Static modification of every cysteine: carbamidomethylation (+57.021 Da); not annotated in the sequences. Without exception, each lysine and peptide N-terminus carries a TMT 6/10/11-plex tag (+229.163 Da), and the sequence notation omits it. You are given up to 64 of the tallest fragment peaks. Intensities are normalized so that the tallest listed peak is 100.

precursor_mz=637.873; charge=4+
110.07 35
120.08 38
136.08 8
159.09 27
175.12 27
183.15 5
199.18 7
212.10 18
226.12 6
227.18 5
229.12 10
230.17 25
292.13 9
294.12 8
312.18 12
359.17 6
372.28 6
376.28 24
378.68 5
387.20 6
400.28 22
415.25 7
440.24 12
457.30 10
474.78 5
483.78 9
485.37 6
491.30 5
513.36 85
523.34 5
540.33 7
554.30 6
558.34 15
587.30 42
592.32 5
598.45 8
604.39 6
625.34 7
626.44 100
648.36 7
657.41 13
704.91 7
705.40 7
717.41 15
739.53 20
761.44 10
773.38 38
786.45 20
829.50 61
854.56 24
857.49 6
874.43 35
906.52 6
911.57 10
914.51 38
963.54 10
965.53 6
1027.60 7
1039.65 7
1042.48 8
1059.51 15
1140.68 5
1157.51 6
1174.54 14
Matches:
- QVTVEAGILLTDLHPQLDK - 0.99
Modifications: only the fixed ones
Calculated monoisotopic mass: 2547.4678 Da
Bond coverage: 14 of 18
Order taken from the database: Q1-V2, T11-L13, P15-Q16
Labelled peaks:
m/z 110.07: imm H
m/z 230.17: intact tag
m/z 376.28: y(1)+
m/z 415.25: y(5)++
m/z 457.30: b(2)+
m/z 474.78: y(6)-H2O++
m/z 483.78: y(6)++
m/z 491.30: y(2)+
m/z 558.34: b(3)+
m/z 604.39: y(3)+
m/z 648.36: y(9)++
m/z 657.41: b(4)+
m/z 704.91: y(10)++
m/z 705.40: y(10)++ isotope
m/z 761.44: y(11)++
m/z 786.45: b(5)+
m/z 829.50: y(5)+
m/z 857.49: b(6)+
m/z 914.51: b(7)+
m/z 1027.60: b(8)+
m/z 1140.68: b(9)+

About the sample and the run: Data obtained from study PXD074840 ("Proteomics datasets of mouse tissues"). Origin (species): Mus musculus. The sample: strain: C57BL/6N; sex: male and female mixed in TMT set. Protein cleavage by trypsin. For these measurements the instrument was Orbitrap Exploris 240 and fragmentation was done by HCD.